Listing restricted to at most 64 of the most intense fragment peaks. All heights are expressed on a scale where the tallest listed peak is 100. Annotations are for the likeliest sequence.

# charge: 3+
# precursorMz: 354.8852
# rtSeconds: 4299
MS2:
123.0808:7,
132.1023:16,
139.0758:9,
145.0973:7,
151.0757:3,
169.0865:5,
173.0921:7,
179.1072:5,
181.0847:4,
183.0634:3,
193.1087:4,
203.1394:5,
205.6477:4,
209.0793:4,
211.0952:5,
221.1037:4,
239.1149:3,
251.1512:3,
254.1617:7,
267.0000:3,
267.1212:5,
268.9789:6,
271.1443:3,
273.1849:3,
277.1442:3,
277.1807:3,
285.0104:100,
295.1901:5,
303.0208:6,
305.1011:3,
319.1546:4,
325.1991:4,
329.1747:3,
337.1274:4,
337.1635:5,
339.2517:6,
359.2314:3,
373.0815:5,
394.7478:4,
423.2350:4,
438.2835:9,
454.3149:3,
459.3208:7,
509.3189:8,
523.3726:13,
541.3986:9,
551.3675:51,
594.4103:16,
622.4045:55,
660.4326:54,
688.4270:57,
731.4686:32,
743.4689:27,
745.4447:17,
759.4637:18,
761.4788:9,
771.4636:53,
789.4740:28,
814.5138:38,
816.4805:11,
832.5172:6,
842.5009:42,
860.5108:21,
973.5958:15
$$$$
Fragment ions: [(688.4270, "internal PRIALH"), (622.4045, "b_6"), (551.3675, "internal PRIAL"), (842.5009, "b_8-H2O"), (731.4686, "a_7"), (860.5108, "b_8"), (759.4637, "b_7"), (594.4103, "a_6"), (132.1023, "y_1"), (973.5958, "y_9-H2O"), (438.2835, "b_4"), (509.3189, "b_5"), (832.5172, "a_8"), (203.1394, "y_2"), (423.2350, "y_4-H2O"), (325.1991, "b_3"), (454.3149, "internal RIAL")]
Candidate: APRIALHTAL
Conf.: 99%
Alternatives: none
Calculated monoisotopic mass: 1061.6346 Da; Precursor error: -0.7 ppm; Matched intensity: 41%; Cleavages seen: 7 of 9; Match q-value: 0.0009; Measured neutral mass: 1061.634 Da; Order not shown by the fragments: A1-R3

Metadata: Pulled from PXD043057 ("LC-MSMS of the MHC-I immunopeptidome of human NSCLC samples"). Sample: Homo sapiens. Experimental condition: material: lung tumor tissue; clinical group: non-small cell lung carcinoma; extract: MHC class I immunoprecipitation (W6/32), eluted peptides. Sample preparation did not include digestion with a protease. The instrument in this experiment was orbitrap.